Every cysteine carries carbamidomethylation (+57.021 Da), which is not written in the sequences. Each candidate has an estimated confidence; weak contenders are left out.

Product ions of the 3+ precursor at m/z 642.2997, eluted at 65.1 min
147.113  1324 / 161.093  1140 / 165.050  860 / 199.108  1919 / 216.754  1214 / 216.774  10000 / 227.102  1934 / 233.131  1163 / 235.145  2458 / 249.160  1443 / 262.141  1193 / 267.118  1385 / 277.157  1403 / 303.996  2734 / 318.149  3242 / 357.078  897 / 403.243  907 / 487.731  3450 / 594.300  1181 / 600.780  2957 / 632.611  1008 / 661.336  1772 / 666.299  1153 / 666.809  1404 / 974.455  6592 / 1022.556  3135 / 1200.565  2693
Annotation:
y1 147.113
internal PE-CO 199.108
internal PE 227.102
internal LY-CO 249.160
y2 262.141
internal LY 277.157
b3 318.149
y8²⁺ 487.731
b5 594.300
y10²⁺ 600.780
y5 661.336
y11²⁺ 666.299
y8 974.455
y10 1200.565
Best hit: LGM(ox)LYMPEPDTHYVDK (prob. 0.90)
Modifications: oxidation on M3 | Formula: C86H129N19O27S2 | Calculated mass: 1923.8747 Da | Cleavages seen: 7 of 15 | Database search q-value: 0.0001 | Protein match: NADH dehydrogenase [ubiquinone] 1 alpha subcomplex subunit 10, mitochondrial (ndufa10, Q6PBM0) | Position in protein: 81-96 | Precursor neutral mass: 1923.877 Da

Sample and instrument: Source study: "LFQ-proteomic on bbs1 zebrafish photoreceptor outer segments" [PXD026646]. The material is from Danio rerio. Sample conditions: material: photoreceptor outer segments (retina); genotype: bbs1 knockout; time: adult, 5 months; extract: sucrose gradient enriched outer segments. Protein digestion was performed with trypsin. The fragmentation method was HCD, and the measurements were made on Q Exactive HF.